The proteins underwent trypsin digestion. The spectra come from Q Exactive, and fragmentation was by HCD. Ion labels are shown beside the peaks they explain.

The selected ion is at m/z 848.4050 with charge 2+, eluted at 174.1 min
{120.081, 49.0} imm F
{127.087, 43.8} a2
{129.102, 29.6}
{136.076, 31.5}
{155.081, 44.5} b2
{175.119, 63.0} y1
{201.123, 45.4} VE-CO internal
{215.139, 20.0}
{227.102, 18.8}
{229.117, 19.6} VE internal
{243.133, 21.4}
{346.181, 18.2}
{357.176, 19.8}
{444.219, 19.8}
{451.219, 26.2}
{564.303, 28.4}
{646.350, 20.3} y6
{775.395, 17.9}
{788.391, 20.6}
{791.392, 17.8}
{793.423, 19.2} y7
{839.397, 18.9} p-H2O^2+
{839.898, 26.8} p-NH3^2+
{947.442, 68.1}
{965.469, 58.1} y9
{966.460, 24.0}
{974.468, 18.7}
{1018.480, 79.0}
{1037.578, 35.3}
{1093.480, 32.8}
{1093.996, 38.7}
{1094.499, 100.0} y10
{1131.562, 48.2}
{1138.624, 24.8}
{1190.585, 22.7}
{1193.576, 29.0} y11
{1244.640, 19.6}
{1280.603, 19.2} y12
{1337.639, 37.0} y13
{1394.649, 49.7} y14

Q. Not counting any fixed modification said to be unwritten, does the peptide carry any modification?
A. Nope.

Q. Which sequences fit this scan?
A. GPFGGSVEGDFTAAVER (prob. 0.99)

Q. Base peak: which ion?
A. For m/z 1094.499, the assignment is y10: the last 10 residues (EGDFTAAVER), charge 1+.

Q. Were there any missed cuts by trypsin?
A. No missed cleavages.